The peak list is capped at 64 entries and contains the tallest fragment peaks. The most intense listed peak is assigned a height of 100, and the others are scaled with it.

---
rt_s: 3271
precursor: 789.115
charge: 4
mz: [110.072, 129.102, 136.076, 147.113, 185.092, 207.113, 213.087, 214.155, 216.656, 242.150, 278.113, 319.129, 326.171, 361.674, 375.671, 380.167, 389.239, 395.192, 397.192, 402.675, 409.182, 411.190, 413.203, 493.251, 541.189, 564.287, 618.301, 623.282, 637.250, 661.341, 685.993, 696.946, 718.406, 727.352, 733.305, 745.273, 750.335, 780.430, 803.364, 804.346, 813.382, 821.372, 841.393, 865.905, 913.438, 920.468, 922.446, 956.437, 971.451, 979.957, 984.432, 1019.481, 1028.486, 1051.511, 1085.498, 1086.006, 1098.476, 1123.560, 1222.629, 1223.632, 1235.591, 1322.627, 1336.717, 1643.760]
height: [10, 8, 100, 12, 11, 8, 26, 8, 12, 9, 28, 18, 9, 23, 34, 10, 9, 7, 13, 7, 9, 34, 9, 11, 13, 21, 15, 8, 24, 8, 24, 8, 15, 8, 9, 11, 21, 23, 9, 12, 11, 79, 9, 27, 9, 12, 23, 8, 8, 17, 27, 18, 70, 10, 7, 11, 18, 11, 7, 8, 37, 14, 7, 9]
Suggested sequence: C(cam)PHNQLAYNPDLSPSHSPSMSDSK(gg)LEK - secure
PTMs: carbamidomethylation on C1 and a diglycine remnant of ubiquitin on K24; Formula: C132H205N39O47S2; Theoretical neutral mass: 3152.4291 Da; Explained intensity: 82%; Bonds covered: 16 of 26; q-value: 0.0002; From protein: Permease of the major facilitator superfamily (A0A0F7SZ40); Protein's organism: Phaffia rhodozyma; Order not fixed by the main ion series: C1-Q5, P14-H16, P18-S19, S21-D22, S23-K24, L25-E26
Ions assigned: 136.08 Imm-Y; 821.37 b(7); 1028.49 y(18) 2+; 1235.59 y(10); 375.67 b(6) 2+; 411.19 b(7) 2+; 278.11 YN internal; 865.91 y(15) 2+; 984.43 b(8); 213.09 PD internal; 637.25 b(5); 685.99 y(18) 3+; 922.45 y(16) 2+; 750.34 b(6); 1019.48 y(18)-H2O 2+; 319.13 b(5) 2+; 1098.48 b(9); 979.96 y(17) 2+; 618.30 y(10) 2+; 718.41 y(5); 1322.63 y(11); 920.47 y(7); 147.11 y(1); 804.35 b(7)-NH3; 1086.01 y(19) 2+ 13C; 185.09 SP internal; 493.25 HNQL internal; 813.38 y(14)-H2O 2+; 380.17 HNQ internal; 1051.51 y(8); 110.07 Imm-H; 1643.76 y(14); 413.20 PDLS internal; 389.24 y(3); 803.36 b(7)-H2O; 242.15 QL internal; 733.31 b(6)-NH3; 913.44 y(16)-H2O 2+; 326.17 PDL internal; 409.18 SPSH internal; 129.10 y(1)-H2O; 661.34 PHNQLA internal; 214.16 QL-CO internal; 956.44 a(8); 971.45 y(17)-NH3 2+; 1085.50 y(19) 2+; 402.68 b(7)-NH3 2+

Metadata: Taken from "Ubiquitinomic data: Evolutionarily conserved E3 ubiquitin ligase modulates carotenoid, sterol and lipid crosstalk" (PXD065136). Sampled organism(s): Phaffia rhodozyma. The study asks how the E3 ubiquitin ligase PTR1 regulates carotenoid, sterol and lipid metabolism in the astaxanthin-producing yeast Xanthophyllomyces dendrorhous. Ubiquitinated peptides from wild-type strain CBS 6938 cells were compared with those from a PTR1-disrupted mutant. Recorded for this sample: strain: CBS 6938; genotype: wild type; material: cells; time: 12 h culture; extract: K-ε-GG ubiquitin remnant peptide enrichment. The protease here was trypsin. The spectra come from Q Exactive HF-X, and fragmentation was by HCD.